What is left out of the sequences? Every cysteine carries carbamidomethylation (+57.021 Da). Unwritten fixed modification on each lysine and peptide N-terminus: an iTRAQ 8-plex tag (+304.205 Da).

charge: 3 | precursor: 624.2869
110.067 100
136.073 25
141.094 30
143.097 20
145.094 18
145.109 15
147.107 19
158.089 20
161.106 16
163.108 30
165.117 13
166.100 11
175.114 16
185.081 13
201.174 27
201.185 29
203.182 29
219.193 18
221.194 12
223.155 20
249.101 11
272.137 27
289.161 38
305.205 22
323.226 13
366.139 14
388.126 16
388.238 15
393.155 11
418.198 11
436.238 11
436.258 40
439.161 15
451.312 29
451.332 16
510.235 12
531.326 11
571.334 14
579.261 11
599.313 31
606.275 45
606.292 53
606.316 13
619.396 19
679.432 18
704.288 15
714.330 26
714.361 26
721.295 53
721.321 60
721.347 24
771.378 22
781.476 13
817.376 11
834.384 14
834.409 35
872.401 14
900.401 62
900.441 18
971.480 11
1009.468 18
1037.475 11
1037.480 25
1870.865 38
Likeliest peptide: MYN[Deamidated]GEHIN[Deamidated]STENR
Estimated probability: 99%
Mods: deamidation on N3 and deamidation on N8
Bonds covered: 10 of 12
Order not shown by the fragments: S9-T10, N12-R13
Assigned peaks:
ion	m/z
Imm-Y	136.073
y2-NH3	272.137
y2	289.161
y3	418.198
b1	436.258
b6-H2O++	510.235
y10++	579.261
b2	599.313
y5	606.292
y6-NH3	704.288
b3	714.330
y6	721.321
b4	771.378
y7-NH3	817.376
y7	834.384
b5	900.401
a6	1009.468
b6	1037.475

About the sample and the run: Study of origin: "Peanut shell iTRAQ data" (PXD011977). The biological source of the sample is Arachis hypogaea. Sample details: run type: fraction series; material: shell; extract: high-pH reversed-phase peptide fraction; itraq channels: mixed treatment conditions. Protein digestion was performed with trypsin. The mass spectrometer was TripleTOF 5600.